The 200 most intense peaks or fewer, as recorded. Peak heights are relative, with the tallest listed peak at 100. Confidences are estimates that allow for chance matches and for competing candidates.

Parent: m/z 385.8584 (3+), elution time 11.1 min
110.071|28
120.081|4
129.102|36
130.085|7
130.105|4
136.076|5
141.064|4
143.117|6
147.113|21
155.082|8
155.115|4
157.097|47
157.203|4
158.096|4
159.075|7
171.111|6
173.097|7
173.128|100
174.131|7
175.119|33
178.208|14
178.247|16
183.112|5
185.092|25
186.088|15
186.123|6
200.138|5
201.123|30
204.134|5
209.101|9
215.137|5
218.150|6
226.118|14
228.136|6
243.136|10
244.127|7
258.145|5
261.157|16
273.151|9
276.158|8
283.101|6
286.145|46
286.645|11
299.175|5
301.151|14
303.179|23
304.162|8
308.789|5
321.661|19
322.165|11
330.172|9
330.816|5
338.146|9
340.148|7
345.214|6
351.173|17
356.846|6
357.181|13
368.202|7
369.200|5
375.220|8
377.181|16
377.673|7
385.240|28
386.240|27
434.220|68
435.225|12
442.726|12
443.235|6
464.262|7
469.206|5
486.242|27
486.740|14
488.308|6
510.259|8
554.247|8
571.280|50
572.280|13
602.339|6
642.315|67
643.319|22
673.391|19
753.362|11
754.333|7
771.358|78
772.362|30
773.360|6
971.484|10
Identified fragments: 175.12 y1 +R; 303.18 y2 +Q; 434.22 y3 +M; 571.28 y4 +H; 286.15 y4²⁺; 642.32 y5 +A; 321.66 y5²⁺; 771.36 y6 +E; 442.73 y7²⁺ +L; 971.48 y8 +S; 486.24 y8²⁺; 356.85 y9³⁺ +P; 185.09 b2 +SP; 209.10 y3-NH3²⁺; 554.25 y4-NH3; 754.33 y6-NH3; 377.18 y6-H2O²⁺; 377.67 y6-NH3²⁺; 157.10 a2; 244.13 a3; 173.13 int(SL-CO); 183.11 int(SL-H2O); 201.12 int(SL); 243.14 int(LE); 338.15 int(EAH); 340.15 int(AHM); 110.07 imm. H; 174.13 int(SL-CO) isotope; 286.65 y4²⁺ isotope; 322.17 y5²⁺ isotope; 435.23 y3 isotope; 486.74 y8²⁺ isotope; 572.28 y4 isotope; 643.32 y5 isotope; 772.36 y6 isotope; 773.36 y6 2nd isotope
Candidates, best first:
1. SPSLEAHMQR: confident, 99%
Modified residues: none; Formula: C47H78N16O16S; Error: +2.7 ppm; Explained intensity: 64%; Cleavages seen: 9 of 9; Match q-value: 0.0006; Precursor neutral mass: 1154.553 Da

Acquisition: The sample under study is from Pyropia haitanensis. enzyme=trypsin. The spectra come from Orbitrap Fusion Lumos, and fragmentation was by HCD.